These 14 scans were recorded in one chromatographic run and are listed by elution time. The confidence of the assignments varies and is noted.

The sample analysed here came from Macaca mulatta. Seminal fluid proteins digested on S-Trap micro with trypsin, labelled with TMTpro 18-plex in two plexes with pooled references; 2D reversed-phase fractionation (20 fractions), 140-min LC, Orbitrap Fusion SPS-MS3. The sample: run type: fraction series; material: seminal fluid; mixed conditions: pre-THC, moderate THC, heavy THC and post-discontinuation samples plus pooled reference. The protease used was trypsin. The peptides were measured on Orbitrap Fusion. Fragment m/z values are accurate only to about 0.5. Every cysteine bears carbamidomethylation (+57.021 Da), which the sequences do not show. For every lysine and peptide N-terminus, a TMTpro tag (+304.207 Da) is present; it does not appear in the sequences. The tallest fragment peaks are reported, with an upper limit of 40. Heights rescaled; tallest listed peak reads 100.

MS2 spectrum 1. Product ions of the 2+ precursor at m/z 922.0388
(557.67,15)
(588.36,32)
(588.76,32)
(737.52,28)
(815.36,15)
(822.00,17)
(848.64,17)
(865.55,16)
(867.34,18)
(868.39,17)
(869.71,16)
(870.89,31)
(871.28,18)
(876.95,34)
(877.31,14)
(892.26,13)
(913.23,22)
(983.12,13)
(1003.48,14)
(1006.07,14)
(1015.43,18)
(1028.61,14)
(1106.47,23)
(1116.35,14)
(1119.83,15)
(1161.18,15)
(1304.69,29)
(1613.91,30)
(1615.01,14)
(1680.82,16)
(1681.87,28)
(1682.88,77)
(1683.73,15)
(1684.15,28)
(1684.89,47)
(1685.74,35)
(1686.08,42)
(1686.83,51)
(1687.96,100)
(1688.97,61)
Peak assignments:
y4: 815.36
y6: 1106.47
b1: 737.52
b2: 865.55
b3: 1028.61
b2-NH3: 848.64
prec-H2O 2+: 913.23
What it could be: {"KQYGFCK": "probable, 90%"}
Molecular formula: C66[13C]21H138N14[15N]6O20S
Monoisotopic mass: 1842.0644 Da

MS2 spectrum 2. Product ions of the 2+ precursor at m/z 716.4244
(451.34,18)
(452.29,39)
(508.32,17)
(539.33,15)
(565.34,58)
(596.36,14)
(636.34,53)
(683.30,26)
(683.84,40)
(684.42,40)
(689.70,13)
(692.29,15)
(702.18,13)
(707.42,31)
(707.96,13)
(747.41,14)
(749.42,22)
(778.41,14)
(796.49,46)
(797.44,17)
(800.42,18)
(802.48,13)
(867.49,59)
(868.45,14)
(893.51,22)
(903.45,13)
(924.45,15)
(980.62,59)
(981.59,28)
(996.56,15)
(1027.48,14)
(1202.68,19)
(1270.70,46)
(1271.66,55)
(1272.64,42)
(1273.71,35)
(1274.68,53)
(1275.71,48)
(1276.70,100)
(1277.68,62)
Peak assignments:
y1: 451.34
y2: 508.32
y3: 565.34
y4: 636.34
y5: 749.42
y7: 893.51
y8: 980.62
b1: 452.29
b2: 539.33
b3: 596.36
b4: 683.30
b5: 796.49
b6: 867.49
b7: 924.45
b5-H2O: 778.41
prec-H2O 2+: 707.42
b5 iso1: 797.44
b6 iso1: 868.45
What it could be: {"FSGSLAGGK": "confident, 99%"}
Molecular formula: C52[13C]14H108N12[15N]4O18
Monoisotopic mass: 1430.8379 Da

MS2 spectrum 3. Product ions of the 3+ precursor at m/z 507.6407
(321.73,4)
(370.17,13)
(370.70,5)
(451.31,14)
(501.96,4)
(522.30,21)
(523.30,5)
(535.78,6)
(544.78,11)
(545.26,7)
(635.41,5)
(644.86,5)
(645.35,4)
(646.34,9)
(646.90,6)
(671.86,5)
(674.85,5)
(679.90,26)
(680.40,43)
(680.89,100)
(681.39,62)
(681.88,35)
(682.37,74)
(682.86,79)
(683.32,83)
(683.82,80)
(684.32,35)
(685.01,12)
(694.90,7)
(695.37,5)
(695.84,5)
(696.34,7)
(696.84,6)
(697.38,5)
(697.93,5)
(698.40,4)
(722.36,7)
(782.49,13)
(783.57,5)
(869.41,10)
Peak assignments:
y1: 451.31
y2: 522.30
y3: 635.41
y4: 782.49
b3 2+: 370.17
b6 2+: 535.78
b3-NH3: 722.36
b4-NH3: 869.41
y2 iso1: 523.30
y4 iso1: 783.57
What it could be: {"YRDFLAK": "probable, 90%"}
Molecular formula: C59[13C]14H115N13[15N]4O17
Monoisotopic mass: 1519.9008 Da

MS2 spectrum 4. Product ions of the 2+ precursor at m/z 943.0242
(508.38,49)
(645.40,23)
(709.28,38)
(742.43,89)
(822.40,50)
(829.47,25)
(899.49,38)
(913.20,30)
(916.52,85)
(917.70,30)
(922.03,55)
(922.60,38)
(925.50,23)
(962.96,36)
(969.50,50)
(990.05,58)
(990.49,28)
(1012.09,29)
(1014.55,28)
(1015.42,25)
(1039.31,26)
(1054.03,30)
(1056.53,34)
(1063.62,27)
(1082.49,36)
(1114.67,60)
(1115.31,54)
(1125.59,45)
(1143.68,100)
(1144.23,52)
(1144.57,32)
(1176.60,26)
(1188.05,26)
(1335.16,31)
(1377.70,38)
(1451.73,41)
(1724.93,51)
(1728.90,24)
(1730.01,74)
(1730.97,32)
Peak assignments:
y2: 508.38
y3: 645.40
y4: 742.43
y5: 829.47
y6: 916.52
y7: 1063.62
y8: 1176.60
y10: 1451.73
b3: 709.28
b4: 822.40
b5: 969.50
b6: 1056.53
b7: 1143.68
b9: 1377.70
b7-H2O: 1125.59
y6 iso1: 917.70
What it could be: {"EFQLFSSPHGK": "confident, 99%"}
Molecular formula: C75[13C]14H135N17[15N]4O23
Monoisotopic mass: 1884.0391 Da

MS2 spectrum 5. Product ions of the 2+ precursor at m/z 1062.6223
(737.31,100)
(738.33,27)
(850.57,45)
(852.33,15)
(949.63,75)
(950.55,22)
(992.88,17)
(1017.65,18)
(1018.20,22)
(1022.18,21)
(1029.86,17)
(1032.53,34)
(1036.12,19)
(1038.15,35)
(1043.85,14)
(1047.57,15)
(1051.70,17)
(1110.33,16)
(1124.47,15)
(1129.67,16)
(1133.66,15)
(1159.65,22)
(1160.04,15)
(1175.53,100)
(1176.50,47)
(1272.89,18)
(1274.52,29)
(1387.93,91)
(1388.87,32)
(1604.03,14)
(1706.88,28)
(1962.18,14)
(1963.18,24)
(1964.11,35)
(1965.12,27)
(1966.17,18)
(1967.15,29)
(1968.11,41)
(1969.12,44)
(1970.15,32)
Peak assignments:
y6: 737.31
y7: 852.33
y10: 1175.53
y11: 1274.52
y12: 1706.88
b2: 850.57
b3: 949.63
b5: 1159.65
b6: 1272.89
b7: 1387.93
b9: 1604.03
y6 iso1: 738.33
b3 iso1: 950.55
y10 iso1: 1176.50
b7 iso1: 1388.87
What it could be: {"LKVPIIDSEVCSR": "confident, 99%"}
Molecular formula: C81[13C]14H164N20[15N]4O27S
Monoisotopic mass: 2123.2270 Da

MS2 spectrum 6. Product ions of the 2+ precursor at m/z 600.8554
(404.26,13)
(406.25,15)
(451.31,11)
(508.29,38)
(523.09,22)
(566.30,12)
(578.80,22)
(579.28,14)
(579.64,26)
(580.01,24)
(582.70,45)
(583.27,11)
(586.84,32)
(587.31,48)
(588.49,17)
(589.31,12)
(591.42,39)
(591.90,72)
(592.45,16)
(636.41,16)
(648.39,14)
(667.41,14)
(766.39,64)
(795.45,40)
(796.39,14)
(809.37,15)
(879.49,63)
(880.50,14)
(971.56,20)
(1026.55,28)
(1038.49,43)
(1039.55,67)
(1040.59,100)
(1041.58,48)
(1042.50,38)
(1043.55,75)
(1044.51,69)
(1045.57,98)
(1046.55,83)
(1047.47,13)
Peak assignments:
y5: 591.42
y6: 648.39
y7: 795.45
b1: 406.25
b4: 667.41
b5: 766.39
b6: 879.49
b7: 1026.55
prec-H2O 2+: 591.90
y7 iso1: 796.39
b6 iso1: 880.50
What it could be: {"TFGGVIFR": "confident, 99%"}
Molecular formula: C51[13C]7H90N12[15N]2O13
Monoisotopic mass: 1199.6987 Da

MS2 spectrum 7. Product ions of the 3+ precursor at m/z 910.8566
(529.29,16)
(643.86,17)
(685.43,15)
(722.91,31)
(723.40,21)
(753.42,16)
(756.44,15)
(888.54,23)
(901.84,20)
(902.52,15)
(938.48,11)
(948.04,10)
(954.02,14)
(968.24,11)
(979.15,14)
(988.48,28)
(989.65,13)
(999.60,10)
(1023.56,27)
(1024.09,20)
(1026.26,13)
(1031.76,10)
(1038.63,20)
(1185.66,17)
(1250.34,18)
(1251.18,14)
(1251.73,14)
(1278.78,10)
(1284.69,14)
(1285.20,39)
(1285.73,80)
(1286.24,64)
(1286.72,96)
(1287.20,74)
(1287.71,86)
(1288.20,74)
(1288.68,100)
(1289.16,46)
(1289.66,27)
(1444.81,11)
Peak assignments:
y5: 753.42
y10: 1286.72
y10 2+: 643.86
y17 2+: 988.48
y18 2+: 1023.56
y21 2+: 1185.66
b4: 685.43
b5: 756.44
b11: 1288.68
b12: 1444.81
b12 2+: 722.91
y17-H2O 2+: 979.15
b7-H2O: 938.48
What it could be: {"GPLLASLSGSTRPPPIEASSGK": "probable, 90%"}
Molecular formula: C108[13C]14H206N28[15N]4O37
Monoisotopic mass: 2729.5573 Da

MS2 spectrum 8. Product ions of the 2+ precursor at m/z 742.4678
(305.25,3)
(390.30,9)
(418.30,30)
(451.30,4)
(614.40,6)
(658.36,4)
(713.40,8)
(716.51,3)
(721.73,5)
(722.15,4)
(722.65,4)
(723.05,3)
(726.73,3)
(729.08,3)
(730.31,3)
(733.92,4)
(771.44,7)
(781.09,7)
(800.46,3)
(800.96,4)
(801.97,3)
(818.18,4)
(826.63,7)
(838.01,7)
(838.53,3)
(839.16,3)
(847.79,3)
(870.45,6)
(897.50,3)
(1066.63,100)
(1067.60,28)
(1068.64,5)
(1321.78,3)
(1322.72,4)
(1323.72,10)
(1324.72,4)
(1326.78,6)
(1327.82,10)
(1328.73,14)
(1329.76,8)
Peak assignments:
y6: 658.36
y7: 771.44
y8: 870.45
y10: 1066.63
b1: 418.30
b3: 614.40
b4: 713.40
b5: 826.63
b6: 897.50
b8: 1068.64
a1: 390.30
y10 iso1: 1067.60
What it could be: {"LPVVLANGQIR": "confident, 99%"}
Molecular formula: C61[13C]7H119N17[15N]2O17
Monoisotopic mass: 1482.9207 Da

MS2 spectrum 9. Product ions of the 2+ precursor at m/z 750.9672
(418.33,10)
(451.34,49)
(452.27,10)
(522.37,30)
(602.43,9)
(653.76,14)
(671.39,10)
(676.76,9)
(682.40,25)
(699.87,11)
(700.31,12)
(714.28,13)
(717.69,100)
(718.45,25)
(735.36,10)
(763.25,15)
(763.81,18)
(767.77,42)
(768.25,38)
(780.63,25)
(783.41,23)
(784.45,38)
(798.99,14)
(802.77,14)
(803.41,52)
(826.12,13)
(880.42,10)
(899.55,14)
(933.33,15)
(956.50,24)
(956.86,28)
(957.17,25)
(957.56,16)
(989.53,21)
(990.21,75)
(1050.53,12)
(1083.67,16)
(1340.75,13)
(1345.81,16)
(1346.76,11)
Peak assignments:
y1: 451.34
y4: 784.45
y5: 899.55
y7: 1083.67
b1: 418.33
b3: 602.43
b5: 880.42
b7: 1050.53
y1 iso1: 452.27
What it could be: {"LAIDYGIK": "possible, 50%", "LALDYGIK": "possible, 50%"}

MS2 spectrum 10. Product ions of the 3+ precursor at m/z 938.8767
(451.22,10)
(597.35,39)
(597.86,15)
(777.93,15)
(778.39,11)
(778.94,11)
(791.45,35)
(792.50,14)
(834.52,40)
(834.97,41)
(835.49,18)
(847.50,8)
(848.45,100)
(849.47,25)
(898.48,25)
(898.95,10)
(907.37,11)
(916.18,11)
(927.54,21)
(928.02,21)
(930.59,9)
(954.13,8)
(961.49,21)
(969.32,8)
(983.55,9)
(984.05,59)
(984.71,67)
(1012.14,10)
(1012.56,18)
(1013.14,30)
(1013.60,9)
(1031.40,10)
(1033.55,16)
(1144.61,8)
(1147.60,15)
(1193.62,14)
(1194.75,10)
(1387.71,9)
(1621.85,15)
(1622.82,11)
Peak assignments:
y1: 451.22
y4: 791.45
y5: 848.45
y6: 961.49
y7: 1147.60
y11: 1621.85
b5: 1193.62
b5 2+: 597.35
b8 2+: 777.93
b9 2+: 834.97
b10 2+: 927.54
b11 2+: 984.05
b12 2+: 1012.56
y4 iso1: 792.50
b5 iso1: 1194.75
y11 iso1: 1622.82
What it could be: {"KEIVDPTYLWIGPNEK": "probable, 90%"}
Molecular formula: C113[13C]21H211N23[15N]6O35
Monoisotopic mass: 2813.6149 Da

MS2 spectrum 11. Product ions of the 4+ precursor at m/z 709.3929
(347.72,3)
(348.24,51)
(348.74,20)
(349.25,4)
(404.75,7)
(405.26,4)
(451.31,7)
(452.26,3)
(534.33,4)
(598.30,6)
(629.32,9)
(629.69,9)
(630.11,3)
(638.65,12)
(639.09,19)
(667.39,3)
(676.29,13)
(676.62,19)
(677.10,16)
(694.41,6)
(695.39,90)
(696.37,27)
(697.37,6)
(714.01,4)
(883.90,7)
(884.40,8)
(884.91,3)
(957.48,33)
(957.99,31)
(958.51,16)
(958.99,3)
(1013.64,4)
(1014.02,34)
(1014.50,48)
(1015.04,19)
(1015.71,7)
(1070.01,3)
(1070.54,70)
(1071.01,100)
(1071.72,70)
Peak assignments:
y1: 451.31
y2: 598.30
y3: 695.39
y4 2+: 404.75
b14 2+: 883.90
b15 2+: 957.48
b16 2+: 1014.50
b17 2+: 1071.01
a1: 348.24
y1 iso1: 452.26
y3 iso1: 696.37
What it could be: {"AIPSIIGVNNHECGFLLPM[Oxidation]K": "probable, 90%"}
Molecular formula: C115[13C]14H210N28[15N]4O34S2
Monoisotopic mass: 2833.5480 Da

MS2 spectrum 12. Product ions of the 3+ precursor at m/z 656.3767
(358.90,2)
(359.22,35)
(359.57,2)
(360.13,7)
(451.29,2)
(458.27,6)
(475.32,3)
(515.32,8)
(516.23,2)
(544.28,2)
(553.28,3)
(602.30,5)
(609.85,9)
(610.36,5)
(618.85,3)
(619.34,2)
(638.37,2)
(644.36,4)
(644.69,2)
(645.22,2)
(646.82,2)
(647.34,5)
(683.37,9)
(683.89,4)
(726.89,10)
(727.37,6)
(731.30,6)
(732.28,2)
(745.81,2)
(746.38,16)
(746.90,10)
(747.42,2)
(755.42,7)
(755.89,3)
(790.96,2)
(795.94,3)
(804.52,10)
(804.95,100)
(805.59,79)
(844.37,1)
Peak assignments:
y3: 359.22
y4: 458.27
y5: 515.32
y6: 602.30
y7: 731.30
b3: 644.36
b9 2+: 618.85
b10 2+: 683.37
b11 2+: 726.89
b12 2+: 755.42
b13 2+: 804.95
b8-H2O 2+: 553.28
b9-H2O 2+: 609.85
b12-H2O 2+: 746.38
b13-H2O 2+: 795.94
y5 iso1: 516.23
y7 iso1: 732.28
What it could be: {"LLIYAASSLESGVPSR": "probable, 90%"}
Molecular formula: C82[13C]7H148N20[15N]2O27
Monoisotopic mass: 1966.1060 Da

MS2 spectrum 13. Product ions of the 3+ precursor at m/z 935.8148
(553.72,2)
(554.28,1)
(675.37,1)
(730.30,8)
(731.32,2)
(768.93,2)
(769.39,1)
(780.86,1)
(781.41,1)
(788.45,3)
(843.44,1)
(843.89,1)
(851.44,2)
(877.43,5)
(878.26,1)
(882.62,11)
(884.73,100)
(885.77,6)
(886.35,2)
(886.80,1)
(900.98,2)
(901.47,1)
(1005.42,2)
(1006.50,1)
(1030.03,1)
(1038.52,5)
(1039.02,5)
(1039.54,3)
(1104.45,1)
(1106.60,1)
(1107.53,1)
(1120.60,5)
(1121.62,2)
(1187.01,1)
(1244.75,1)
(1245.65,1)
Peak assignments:
y6: 730.30
y7: 877.43
y8: 1005.42
b4: 788.45
b7: 1120.60
b15 2+: 1038.52
y6 iso1: 731.32
y7 iso1: 878.26
y8 iso1: 1006.50
b7 iso1: 1121.62
What it could be: {"EQLLFGQPSSYFVQFPQAMQR": "probable, 90%"}
Molecular formula: C123[13C]7H194N30[15N]2O35S
Monoisotopic mass: 2804.4281 Da

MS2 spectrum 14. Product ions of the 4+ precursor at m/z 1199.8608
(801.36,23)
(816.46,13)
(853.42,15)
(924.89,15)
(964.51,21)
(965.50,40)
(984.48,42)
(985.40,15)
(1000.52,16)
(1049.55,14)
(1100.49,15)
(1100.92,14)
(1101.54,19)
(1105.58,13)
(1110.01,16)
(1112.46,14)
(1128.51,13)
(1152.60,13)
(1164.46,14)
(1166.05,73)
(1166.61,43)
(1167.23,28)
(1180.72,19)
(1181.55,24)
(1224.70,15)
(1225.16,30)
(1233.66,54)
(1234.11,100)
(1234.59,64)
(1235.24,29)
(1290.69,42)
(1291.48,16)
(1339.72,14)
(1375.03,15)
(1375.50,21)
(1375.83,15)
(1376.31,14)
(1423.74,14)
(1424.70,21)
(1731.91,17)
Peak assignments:
y6: 816.46
y8: 984.48
y10: 1180.72
y22 2+: 1234.11
y24 2+: 1339.72
b5: 853.42
b8: 1152.60
b13: 1731.91
b18 2+: 1166.05
y22-H2O 2+: 1224.70
y8 iso1: 985.40
What it could be: {"SQSFVGEIGDLYMWNSVLPPEEILSAYQGTPVPANILDWR": "possible, 60%", "something else": "possible, 40%"}